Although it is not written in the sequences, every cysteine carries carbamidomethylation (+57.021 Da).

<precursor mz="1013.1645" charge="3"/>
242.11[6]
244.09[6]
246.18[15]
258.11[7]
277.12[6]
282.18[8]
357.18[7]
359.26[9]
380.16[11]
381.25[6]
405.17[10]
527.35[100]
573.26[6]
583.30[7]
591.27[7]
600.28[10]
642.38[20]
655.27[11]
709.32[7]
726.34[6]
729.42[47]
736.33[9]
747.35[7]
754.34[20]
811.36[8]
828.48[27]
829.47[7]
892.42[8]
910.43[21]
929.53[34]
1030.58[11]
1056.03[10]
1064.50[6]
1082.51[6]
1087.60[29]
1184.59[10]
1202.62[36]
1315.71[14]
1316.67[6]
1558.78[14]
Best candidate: no peptide assigned

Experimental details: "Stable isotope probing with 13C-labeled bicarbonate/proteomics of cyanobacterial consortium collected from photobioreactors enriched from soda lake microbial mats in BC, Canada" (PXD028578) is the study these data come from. The sample material stems from Phormidium sp. OSCR. Recorded for this sample: material: cell pellet; treatment: 13C-bicarbonate (2% 13C); setting: stirred photobioreactor, 16:8 h light:dark. Digestion protease: trypsin. The instrument in this experiment was Q Exactive; ions were fragmented by HCD.